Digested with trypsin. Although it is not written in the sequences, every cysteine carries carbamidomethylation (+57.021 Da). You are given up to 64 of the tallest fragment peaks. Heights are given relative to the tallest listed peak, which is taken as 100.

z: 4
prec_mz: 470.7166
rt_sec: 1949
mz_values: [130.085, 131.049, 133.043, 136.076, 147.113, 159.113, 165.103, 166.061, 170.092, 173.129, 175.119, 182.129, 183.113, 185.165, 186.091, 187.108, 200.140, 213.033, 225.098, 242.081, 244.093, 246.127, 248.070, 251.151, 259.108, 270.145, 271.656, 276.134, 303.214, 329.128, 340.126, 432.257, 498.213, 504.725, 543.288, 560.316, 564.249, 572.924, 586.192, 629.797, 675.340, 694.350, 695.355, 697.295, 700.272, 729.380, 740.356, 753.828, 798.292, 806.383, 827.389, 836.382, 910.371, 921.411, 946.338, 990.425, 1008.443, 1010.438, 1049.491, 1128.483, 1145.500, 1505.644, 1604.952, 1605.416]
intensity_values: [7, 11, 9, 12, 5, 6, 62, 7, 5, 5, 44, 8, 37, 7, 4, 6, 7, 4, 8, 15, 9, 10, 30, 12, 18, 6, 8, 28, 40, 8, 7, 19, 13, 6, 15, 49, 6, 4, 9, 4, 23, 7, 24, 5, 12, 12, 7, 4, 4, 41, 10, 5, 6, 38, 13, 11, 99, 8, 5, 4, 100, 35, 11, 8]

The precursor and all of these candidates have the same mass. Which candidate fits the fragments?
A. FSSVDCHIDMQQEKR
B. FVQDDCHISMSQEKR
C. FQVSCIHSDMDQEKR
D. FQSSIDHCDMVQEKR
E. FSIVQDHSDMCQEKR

C

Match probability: 0.99
Identified fragments: 175.119 [y1] | 303.214 [y2] | 432.257 [y3] | 560.316 [y4] | 675.340 [y5] | 806.383 [y6] | 921.411 [y7] | 1008.443 [y8] | 504.725 [y8^2+] | 1145.500 [y9] | 629.797 [y10^2+] | 1505.644 [y12] | 276.134 [b2] | 543.288 [y4-NH3] | 271.656 [y4-H2O^2+] | 990.425 [y8-H2O] | 1128.483 [y9-NH3] | 564.249 [y9-H2O^2+] | 259.108 [b2-NH3] | 159.113 [internal-VS-CO] | 187.108 [internal-VS] | 225.098 [internal-HS] | 244.093 [internal-DQ] | 248.070 [internal-SC] | 251.151 [internal-IH] | 340.126 [internal-HSD] | 498.213 [internal-SCIH] | 133.043 [imm C(cam)]